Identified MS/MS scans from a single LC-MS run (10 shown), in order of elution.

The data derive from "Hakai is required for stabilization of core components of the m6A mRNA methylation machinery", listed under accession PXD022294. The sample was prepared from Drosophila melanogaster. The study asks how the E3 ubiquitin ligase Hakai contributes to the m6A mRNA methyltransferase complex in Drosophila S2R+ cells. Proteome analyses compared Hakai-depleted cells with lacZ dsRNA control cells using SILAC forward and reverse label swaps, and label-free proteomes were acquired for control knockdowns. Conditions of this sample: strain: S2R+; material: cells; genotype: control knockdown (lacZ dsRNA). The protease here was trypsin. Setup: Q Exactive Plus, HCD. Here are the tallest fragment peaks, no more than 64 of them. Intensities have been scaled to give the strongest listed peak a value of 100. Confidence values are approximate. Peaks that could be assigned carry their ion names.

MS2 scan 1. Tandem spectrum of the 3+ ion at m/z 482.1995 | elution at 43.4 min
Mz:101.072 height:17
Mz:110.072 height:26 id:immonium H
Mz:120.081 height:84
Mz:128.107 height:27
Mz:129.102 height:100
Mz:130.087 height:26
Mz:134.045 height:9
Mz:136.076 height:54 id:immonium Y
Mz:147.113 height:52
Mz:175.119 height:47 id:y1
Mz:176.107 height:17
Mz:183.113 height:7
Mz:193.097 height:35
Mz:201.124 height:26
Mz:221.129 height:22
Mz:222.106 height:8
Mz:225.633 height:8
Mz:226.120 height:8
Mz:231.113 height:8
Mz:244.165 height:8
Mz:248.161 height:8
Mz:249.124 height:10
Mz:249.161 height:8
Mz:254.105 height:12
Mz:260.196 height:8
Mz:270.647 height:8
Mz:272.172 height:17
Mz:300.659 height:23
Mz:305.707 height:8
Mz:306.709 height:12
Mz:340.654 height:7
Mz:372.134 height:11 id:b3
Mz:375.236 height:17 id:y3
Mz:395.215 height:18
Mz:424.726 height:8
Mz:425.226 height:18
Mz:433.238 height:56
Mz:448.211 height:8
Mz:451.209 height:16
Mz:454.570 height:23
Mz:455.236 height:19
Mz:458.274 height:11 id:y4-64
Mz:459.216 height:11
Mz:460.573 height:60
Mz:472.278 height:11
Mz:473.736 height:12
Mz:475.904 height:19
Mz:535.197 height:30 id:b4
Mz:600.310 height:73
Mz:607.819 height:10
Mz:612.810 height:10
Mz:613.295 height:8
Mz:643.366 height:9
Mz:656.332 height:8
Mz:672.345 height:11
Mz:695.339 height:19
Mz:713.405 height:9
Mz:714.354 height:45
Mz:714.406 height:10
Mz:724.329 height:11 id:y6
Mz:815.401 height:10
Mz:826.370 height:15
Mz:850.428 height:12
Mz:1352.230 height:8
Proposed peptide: HSM(+15.99)YADDSM(+15.99)LSR
Confidence in the match: 0.90
Modified residues: oxidation on M3 and oxidation on M9
Observed mass: 1443.577 Da
Order not fixed by the main ion series: H1-M3, A5-D6, D7-M9, L10-S11

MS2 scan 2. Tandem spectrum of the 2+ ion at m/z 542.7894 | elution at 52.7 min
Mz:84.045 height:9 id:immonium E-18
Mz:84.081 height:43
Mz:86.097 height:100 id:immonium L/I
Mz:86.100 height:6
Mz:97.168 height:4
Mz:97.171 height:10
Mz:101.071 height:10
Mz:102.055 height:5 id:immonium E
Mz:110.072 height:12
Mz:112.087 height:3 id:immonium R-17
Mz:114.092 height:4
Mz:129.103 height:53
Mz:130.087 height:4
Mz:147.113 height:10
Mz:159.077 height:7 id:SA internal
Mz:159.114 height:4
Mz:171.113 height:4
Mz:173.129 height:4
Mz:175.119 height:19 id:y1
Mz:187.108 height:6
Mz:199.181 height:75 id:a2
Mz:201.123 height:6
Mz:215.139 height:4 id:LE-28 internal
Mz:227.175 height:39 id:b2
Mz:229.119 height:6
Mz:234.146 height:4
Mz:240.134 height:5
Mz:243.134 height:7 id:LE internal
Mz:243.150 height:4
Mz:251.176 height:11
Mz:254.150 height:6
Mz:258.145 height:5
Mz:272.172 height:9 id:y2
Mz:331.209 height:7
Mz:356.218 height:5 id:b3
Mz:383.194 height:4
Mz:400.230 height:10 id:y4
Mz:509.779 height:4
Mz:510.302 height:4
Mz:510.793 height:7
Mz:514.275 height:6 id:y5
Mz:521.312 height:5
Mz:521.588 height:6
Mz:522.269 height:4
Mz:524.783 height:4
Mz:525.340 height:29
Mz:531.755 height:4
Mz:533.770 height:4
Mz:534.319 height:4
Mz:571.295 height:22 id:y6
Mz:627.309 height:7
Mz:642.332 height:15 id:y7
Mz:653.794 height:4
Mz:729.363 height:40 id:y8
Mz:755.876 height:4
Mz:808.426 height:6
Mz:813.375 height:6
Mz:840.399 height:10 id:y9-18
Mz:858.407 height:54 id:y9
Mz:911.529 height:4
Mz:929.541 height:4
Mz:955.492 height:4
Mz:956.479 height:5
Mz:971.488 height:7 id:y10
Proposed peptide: LLESAGNGAPR
Confidence in the match: 0.99
Modified residues: none
Observed mass: 1083.564 Da
Order not fixed by the main ion series: G8-A9

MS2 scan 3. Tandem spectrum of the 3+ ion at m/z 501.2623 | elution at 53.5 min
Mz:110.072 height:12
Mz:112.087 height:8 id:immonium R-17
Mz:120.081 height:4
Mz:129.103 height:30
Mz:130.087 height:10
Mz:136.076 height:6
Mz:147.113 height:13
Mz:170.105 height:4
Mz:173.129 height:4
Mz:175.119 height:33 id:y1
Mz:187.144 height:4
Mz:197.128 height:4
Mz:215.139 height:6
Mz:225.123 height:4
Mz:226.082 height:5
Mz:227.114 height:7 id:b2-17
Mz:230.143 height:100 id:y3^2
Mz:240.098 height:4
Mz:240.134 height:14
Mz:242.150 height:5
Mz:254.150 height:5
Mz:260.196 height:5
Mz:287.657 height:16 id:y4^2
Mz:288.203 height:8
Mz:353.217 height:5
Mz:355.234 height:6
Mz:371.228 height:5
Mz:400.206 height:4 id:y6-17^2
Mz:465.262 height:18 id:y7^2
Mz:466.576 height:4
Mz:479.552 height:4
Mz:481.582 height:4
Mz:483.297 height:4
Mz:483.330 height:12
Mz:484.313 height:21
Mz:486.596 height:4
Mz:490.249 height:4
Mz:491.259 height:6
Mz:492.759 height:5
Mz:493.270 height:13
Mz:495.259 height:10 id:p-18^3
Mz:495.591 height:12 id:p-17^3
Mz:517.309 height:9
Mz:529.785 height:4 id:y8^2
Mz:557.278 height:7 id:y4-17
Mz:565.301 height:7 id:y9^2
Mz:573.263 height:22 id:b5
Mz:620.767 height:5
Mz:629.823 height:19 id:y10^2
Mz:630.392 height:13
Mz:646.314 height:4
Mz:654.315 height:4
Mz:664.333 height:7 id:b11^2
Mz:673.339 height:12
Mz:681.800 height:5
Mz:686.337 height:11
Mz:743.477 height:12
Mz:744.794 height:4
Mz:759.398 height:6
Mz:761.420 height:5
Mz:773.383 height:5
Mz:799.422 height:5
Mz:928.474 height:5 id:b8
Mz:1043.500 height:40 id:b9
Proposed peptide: SREAEILEDQRR
Confidence in the match: 0.99
Modified residues: none
Observed mass: 1500.765 Da
Order not fixed by the main ion series: S1-R2, I6-E8, Q10-R11

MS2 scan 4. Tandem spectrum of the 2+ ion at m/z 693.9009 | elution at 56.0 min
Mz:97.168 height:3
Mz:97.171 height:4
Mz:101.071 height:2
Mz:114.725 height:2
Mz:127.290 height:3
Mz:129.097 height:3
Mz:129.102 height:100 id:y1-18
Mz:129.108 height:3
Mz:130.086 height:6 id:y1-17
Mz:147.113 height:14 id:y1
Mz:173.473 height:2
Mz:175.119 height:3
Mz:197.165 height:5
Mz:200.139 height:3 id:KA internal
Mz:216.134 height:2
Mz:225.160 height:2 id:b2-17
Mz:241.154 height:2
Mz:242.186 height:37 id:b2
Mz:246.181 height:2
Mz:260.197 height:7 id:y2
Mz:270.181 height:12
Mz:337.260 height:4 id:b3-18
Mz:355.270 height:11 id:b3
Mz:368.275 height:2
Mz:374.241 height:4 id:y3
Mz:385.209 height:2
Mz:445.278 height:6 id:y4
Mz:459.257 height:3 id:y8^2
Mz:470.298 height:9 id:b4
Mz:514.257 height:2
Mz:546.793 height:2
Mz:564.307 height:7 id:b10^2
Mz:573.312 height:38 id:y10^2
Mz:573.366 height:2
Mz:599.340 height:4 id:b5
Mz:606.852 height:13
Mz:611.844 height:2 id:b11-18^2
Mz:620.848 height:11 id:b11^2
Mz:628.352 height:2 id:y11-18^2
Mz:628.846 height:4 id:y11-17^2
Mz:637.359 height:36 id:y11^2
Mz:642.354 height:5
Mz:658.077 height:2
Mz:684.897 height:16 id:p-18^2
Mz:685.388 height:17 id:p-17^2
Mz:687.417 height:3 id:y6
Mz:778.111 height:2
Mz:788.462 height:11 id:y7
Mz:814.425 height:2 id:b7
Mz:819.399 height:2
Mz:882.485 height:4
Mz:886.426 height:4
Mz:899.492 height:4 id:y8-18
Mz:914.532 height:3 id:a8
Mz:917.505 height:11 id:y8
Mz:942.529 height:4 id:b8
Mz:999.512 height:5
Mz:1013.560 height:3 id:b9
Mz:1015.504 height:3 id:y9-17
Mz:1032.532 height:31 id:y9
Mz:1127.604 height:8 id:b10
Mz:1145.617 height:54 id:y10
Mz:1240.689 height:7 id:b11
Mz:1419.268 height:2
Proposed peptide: LKLDETNKANIK
Confidence in the match: 0.99
Modified residues: none
Observed mass: 1385.787 Da
Order not fixed by the main ion series: none

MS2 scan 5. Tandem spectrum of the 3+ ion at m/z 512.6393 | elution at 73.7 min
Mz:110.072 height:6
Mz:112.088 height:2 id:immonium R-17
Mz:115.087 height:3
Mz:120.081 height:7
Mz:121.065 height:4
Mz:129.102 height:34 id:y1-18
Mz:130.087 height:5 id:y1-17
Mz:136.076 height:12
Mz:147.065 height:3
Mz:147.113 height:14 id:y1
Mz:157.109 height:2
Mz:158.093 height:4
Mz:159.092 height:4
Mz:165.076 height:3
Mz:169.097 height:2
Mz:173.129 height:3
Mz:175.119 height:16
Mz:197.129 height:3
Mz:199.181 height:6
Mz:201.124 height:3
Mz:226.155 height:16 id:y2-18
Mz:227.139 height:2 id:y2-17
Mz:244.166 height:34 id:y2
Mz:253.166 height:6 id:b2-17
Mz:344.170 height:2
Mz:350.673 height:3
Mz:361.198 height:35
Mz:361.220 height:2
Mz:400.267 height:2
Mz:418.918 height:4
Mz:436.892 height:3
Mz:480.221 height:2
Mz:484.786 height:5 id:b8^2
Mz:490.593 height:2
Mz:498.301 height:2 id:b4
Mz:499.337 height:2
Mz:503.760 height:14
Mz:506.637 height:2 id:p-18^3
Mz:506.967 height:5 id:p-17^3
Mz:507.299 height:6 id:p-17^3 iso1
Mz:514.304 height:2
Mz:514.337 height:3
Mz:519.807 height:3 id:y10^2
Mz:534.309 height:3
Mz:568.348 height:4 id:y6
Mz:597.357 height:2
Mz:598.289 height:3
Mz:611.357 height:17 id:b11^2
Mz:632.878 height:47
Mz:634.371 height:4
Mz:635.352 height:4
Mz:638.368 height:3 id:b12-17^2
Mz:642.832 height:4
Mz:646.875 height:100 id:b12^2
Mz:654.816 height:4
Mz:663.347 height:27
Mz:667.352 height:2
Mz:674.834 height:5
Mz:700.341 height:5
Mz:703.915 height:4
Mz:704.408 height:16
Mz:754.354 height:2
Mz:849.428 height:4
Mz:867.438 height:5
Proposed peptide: LRVENSIRPVGAPK
Confidence in the match: 0.90
Modified residues: none
Observed mass: 1534.896 Da
Order not fixed by the main ion series: L1-E4, N5-R8, P9-G11

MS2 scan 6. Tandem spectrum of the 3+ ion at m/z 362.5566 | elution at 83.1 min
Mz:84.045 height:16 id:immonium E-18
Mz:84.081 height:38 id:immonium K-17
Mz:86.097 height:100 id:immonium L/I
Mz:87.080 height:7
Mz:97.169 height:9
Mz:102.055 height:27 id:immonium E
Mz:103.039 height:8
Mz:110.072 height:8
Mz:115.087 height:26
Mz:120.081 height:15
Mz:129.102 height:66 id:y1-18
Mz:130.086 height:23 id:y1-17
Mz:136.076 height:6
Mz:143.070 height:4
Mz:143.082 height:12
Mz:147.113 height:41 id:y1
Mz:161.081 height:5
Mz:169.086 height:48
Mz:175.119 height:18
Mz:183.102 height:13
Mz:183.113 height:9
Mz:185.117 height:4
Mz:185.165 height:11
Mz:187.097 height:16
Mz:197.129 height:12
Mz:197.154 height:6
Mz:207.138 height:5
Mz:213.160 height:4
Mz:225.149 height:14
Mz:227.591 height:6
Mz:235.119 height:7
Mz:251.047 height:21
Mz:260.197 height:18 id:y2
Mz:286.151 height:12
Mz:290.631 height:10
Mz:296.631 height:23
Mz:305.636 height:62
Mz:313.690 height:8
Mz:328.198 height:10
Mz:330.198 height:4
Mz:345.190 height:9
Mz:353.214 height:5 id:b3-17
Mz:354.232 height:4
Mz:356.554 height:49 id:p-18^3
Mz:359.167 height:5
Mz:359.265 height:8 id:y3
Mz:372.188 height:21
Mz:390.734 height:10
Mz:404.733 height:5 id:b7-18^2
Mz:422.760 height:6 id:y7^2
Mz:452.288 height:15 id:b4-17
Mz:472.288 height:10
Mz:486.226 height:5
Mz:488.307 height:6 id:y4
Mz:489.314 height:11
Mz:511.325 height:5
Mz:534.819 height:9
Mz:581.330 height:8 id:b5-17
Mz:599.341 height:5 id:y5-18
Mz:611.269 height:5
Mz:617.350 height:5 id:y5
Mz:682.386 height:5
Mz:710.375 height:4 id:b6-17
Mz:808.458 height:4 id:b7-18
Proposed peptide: QIKVEEVIK
Confidence in the match: 0.99
Modified residues: none
Observed mass: 1084.648 Da
Order not fixed by the main ion series: Q1-I2, K3-V4

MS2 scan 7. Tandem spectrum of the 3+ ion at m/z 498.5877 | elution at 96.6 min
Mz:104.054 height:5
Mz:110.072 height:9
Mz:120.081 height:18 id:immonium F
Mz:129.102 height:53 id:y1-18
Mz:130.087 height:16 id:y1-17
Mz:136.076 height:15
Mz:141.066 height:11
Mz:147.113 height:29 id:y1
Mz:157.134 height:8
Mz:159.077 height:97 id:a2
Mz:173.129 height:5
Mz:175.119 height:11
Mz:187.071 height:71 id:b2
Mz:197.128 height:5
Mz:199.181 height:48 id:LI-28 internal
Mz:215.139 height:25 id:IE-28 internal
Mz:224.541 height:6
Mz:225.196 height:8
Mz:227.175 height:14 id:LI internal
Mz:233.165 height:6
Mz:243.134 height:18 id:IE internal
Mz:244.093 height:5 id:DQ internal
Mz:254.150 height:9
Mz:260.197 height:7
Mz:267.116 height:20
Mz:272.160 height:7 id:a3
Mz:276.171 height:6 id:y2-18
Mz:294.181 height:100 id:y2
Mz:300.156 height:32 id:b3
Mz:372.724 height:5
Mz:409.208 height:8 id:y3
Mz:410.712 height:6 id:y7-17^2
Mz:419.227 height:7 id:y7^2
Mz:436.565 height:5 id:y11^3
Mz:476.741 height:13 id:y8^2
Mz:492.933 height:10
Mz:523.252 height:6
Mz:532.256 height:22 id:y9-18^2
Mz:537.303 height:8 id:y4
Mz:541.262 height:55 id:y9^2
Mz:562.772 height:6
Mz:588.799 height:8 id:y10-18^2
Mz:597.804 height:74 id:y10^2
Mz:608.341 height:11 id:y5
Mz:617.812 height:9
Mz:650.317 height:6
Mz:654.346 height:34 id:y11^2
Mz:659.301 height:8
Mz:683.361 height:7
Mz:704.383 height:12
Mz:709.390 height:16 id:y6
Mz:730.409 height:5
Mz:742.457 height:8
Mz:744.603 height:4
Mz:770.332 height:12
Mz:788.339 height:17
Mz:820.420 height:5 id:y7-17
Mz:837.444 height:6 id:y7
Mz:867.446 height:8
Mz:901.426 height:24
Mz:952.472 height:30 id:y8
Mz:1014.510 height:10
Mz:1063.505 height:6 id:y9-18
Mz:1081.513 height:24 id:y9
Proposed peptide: DALIEDQTAKDFK
Confidence in the match: 0.99
Modified residues: none
Observed mass: 1492.741 Da
Order not fixed by the main ion series: D1-A2

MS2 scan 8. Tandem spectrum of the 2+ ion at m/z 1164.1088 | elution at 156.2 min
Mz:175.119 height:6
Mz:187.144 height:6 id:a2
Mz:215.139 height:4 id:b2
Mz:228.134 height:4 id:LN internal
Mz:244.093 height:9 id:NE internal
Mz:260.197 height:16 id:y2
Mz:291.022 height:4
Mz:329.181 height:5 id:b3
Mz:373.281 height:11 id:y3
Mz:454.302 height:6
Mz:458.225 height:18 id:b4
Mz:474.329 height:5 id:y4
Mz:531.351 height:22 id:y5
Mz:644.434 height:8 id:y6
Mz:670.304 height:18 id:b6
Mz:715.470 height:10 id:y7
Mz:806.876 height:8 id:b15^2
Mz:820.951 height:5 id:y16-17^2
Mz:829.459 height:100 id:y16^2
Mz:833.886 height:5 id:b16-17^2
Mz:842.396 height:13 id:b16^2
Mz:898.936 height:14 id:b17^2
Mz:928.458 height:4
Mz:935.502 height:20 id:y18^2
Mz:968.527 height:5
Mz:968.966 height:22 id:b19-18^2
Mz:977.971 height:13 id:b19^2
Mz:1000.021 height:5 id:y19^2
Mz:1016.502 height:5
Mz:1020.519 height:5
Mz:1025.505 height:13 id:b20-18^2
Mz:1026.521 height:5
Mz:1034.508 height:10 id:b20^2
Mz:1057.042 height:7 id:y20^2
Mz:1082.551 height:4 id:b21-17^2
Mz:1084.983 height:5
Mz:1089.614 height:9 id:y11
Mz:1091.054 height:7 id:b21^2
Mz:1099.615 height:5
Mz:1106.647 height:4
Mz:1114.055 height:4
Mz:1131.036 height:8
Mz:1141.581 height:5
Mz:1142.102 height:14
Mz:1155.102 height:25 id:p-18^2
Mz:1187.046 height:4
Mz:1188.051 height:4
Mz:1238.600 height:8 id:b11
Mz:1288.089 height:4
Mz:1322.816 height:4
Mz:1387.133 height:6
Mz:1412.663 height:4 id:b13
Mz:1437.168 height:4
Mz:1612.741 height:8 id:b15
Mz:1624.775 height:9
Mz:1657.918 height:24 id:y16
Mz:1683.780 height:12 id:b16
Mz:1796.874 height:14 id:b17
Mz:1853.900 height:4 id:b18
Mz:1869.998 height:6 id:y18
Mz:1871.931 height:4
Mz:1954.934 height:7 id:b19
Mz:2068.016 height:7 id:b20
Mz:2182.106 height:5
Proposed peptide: TLNEPDPTVRDSSAEALGTLIK
Confidence in the match: 0.99
Modified residues: none
Observed mass: 2326.203 Da
Order not fixed by the main ion series: T1-L2, P5-D6, P7-D11, A14-E15

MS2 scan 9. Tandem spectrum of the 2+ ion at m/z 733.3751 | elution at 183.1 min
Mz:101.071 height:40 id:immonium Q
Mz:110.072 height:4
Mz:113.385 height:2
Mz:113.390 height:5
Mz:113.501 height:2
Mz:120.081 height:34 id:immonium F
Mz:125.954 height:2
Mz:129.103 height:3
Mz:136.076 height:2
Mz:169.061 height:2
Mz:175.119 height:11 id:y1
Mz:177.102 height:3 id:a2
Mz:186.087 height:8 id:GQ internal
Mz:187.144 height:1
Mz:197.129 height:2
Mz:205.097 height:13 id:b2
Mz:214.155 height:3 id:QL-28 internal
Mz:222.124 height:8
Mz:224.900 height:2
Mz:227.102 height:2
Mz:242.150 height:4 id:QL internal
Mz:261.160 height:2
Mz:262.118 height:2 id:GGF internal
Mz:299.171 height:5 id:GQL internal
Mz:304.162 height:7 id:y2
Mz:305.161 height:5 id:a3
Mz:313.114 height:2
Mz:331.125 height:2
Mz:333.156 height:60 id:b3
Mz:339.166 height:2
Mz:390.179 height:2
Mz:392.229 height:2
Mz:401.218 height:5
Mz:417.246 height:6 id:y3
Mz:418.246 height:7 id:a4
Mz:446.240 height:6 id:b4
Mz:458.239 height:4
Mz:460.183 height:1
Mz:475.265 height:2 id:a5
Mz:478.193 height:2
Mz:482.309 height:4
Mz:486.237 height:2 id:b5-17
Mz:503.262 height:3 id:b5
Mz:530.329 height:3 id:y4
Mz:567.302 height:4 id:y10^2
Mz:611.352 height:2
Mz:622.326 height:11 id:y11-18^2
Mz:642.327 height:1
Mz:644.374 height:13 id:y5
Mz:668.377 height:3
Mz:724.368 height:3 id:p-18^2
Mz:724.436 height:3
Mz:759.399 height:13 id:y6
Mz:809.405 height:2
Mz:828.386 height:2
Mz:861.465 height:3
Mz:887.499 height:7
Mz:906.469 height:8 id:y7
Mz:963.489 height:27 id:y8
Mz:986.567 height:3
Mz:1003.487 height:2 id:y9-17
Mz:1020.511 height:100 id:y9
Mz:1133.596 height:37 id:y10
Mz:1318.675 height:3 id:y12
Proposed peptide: FGQLGGFDNLLER
Confidence in the match: 0.99
Modified residues: none
Observed mass: 1464.736 Da
Order not fixed by the main ion series: none

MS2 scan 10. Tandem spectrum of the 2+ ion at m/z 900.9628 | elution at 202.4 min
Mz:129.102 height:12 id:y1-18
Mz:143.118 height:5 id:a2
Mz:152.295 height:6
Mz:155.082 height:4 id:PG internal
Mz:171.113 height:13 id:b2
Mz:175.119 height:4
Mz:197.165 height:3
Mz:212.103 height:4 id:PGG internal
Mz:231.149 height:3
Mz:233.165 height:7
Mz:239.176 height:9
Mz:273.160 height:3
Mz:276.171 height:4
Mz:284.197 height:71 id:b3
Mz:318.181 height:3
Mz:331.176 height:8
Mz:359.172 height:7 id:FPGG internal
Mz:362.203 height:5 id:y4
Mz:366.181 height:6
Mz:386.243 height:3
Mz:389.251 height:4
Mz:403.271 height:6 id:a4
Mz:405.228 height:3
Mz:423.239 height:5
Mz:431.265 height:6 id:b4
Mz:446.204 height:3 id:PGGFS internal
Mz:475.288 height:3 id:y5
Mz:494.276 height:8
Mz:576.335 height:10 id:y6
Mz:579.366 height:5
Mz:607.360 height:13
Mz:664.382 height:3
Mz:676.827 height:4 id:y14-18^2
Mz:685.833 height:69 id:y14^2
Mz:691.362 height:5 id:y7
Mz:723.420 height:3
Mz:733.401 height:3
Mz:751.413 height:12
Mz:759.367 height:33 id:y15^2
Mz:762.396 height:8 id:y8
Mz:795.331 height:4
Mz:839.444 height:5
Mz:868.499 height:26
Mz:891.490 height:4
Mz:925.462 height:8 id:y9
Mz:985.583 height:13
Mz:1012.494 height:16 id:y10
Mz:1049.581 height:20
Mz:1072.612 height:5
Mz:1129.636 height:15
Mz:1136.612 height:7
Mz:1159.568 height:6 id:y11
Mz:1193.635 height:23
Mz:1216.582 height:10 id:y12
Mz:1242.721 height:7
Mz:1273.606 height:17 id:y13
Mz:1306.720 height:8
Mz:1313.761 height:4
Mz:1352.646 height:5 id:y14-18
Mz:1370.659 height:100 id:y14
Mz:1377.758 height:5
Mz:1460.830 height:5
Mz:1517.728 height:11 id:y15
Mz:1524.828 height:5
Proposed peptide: GLIFPGGFSYADTLGSAK
Confidence in the match: 0.99
Modified residues: none
Observed mass: 1799.911 Da
Order not fixed by the main ion series: G1-L2, G15-K18